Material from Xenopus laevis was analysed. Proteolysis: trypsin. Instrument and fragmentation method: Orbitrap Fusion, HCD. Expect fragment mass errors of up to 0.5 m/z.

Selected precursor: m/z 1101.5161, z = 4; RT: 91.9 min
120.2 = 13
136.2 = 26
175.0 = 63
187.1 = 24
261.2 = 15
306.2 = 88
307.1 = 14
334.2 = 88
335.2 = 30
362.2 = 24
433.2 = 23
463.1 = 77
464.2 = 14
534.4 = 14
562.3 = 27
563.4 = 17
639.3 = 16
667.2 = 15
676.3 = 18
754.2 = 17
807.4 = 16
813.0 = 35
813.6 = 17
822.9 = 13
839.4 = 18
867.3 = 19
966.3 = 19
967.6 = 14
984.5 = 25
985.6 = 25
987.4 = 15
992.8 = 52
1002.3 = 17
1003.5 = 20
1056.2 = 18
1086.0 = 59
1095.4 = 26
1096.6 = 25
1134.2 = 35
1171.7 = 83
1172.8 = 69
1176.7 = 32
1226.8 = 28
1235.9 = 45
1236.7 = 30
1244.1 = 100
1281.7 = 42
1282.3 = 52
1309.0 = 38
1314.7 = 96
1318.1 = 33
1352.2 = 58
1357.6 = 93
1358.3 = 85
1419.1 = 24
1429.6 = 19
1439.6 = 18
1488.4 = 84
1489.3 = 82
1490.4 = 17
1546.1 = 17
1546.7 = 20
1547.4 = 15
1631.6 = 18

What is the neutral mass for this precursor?
Subtract 1.00728 from the m/z and multiply the result by 4: 4402.035 Da.

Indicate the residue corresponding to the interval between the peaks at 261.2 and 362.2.
A difference of 101.0 is observed; it matches threonine (T), residue mass 101.0.

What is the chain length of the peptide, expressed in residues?
39 amino acid residues.

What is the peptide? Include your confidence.
FWEVISDEHGIDPTGSYQGDSDLQLERINVYYNEATGGK
Certainty: secure, 99%

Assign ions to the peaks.
136.2 -> imm(Y), 187.1 -> y2-17, 261.2 -> y3, 306.2 -> a2, 334.2 -> b2, 362.2 -> y4, 433.2 -> y5, 463.1 -> b3, 464.2 -> b3 iso1, 534.4 -> a4, 562.3 -> y6 or b4, 676.3 -> y7, 807.4 -> y14(2+), 839.4 -> y8, 967.6 -> b17(2+), 984.5 -> y9-18 or y17(2+), 992.8 -> y27(3+), 1002.3 -> y9, 1086.0 -> y19(2+), 1171.7 -> y21(2+), 1235.9 -> y22(2+), 1281.7 -> y35(3+) or b33(3+), 1314.7 -> y36(3+), 1357.6 -> y37(3+), 1439.6 -> y26(2+), 1488.4 -> y27(2+), 1546.1 -> y28(2+)